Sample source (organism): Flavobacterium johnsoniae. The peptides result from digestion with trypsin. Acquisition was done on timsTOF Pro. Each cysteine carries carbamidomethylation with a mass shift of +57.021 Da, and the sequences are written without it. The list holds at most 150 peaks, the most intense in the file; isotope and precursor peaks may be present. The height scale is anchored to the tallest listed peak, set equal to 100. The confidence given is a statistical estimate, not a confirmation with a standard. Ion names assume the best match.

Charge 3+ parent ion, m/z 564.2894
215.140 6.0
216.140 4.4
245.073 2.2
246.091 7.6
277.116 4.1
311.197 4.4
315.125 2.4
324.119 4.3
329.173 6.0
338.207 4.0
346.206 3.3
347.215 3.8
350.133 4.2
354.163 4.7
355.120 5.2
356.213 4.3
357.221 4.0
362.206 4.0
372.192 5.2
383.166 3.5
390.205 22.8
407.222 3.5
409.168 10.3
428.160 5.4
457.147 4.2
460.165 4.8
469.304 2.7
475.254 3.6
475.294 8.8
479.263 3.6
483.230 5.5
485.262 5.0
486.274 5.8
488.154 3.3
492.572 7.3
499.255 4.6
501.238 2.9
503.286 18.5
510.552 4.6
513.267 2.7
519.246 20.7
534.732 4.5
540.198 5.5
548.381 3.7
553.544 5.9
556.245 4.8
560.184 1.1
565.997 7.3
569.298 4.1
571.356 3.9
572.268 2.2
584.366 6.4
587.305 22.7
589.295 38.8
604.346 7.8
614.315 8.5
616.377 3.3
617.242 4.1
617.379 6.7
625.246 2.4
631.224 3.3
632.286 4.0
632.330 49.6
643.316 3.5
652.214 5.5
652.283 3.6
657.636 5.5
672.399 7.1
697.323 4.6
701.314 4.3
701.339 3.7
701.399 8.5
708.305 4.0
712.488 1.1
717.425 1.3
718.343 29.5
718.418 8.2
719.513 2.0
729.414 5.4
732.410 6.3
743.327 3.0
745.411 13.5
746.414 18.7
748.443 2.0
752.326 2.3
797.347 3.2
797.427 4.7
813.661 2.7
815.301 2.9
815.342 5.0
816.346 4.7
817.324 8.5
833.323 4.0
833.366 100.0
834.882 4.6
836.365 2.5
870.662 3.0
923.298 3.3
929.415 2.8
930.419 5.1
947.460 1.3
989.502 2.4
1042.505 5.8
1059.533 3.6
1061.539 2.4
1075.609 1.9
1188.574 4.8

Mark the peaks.
y_4 346.206 | y_5 475.254 | y_6 589.295 | y_7 718.343 | y_8 833.366 | y_10 1059.533 | y_11 1188.574 | b_3 356.213 | b_4 503.286 | b_5 632.330 | b_6 745.411 | y_6-NH3 572.268 | y_7-NH3 701.314 | y_9-NH3 929.415 | y_10-NH3 1042.505 | b_3-H2O 338.207 | b_5-H2O 614.315 | a_2 215.140 | a_4 475.294 | internal FE 277.116 | internal ELF-H2O 372.192 | internal ELF 390.205 | internal ELFE 519.246

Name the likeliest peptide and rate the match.
LELFELIDENEAAGK (prob. 99%)

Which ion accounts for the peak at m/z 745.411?
The ion b_6 accounts for m/z 745.411: the first 6 residues (LELFEL), charge 1+.

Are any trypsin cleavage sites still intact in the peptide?
It has none.

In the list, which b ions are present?
b3, b4, b5 and b6.